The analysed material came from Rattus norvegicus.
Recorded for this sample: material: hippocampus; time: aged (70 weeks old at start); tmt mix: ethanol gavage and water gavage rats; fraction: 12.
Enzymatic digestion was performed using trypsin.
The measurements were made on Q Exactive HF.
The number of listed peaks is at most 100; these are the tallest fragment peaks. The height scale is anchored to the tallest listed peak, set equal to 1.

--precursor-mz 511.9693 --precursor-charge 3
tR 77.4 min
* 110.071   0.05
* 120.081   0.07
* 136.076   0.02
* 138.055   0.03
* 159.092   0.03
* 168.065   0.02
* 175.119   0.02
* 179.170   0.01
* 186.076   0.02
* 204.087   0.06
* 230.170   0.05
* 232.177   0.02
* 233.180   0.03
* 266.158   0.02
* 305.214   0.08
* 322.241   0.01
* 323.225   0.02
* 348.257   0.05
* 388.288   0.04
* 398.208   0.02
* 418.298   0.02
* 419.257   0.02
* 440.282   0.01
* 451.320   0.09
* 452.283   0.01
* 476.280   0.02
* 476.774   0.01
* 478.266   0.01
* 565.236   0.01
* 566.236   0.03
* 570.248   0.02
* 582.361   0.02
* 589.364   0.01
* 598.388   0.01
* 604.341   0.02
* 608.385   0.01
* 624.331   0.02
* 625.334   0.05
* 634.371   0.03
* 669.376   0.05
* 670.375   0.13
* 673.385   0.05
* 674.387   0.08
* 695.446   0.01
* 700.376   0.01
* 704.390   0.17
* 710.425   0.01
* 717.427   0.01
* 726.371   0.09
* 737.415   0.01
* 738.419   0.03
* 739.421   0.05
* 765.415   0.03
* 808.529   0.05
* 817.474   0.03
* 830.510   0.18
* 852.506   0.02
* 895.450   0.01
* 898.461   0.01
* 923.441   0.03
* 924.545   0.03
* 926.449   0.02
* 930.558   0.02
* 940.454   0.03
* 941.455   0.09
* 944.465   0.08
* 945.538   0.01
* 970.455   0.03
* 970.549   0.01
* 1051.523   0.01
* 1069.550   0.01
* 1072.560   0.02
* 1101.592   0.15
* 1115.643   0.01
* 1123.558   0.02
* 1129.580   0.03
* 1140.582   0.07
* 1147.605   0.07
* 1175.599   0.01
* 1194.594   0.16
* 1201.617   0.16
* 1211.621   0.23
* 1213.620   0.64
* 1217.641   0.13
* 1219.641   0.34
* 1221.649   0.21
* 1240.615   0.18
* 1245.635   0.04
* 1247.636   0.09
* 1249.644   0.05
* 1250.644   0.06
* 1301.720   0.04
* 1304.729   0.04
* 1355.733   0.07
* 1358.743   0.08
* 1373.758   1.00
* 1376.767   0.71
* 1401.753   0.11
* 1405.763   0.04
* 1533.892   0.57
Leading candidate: unidentified
Measured neutral mass: 1532.886 Da